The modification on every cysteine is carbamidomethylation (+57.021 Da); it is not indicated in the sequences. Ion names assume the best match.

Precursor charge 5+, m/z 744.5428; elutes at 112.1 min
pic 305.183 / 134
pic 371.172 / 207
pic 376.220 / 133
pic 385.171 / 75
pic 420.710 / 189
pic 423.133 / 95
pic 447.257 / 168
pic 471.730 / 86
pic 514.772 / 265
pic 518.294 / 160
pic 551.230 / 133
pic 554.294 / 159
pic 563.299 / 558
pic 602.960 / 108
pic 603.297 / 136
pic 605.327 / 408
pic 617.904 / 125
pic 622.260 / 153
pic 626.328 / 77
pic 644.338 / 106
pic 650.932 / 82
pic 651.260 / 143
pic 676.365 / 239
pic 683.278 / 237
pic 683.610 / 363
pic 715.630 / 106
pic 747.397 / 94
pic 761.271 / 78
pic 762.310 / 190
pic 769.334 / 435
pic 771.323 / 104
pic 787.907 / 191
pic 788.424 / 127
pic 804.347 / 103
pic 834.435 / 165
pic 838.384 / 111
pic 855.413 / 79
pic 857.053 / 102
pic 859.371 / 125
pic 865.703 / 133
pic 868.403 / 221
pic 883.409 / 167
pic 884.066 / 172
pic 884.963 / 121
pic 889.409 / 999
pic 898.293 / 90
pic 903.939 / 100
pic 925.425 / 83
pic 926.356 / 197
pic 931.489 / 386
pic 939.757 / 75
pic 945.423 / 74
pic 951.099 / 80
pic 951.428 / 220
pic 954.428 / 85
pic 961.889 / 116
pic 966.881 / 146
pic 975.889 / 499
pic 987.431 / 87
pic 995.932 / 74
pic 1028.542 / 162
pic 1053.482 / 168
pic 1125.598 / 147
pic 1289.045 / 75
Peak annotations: 305.183 y3+ | 376.220 y4+ | 447.257 y5+ | 518.294 y6+ | 605.327 y7+ | 676.365 y8+ | 747.397 y9+ | 834.435 y10+ | 931.489 y11+ | 1028.542 y12+ | 514.772 y12++ | 1125.598 y13+ | 563.299 y13++ | 787.907 y18++ | 884.963 y20++ | 622.260 b5+ | 769.334 b6+ | 385.171 b6++ | 868.403 b7+ | 925.425 b8+ | 1053.482 b9+ | 926.356 b16++ | 975.889 b17++ | 554.294 y13-H2O++ | 966.881 b17-H2O++ | 1289.045 b24-NH3++ | 423.133 internal CDF | 551.230 internal KCDF
Top candidate: FAKCDFVGQPGFNDDDVPPPPAPSPPPSAASAAASAK and a calcium ion in place of two protons (+37.947 Da), position not fixed by the fragments
Confidence: good, 90%
Observed mass: 3717.678 Da

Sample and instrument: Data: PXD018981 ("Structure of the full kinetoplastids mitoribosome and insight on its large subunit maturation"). Species in the dataset: Leishmania tarentolae and Trypanosoma cruzi cruzi. Proteins were subjected to digestion with trypsin. These spectra were measured on Q Exactive.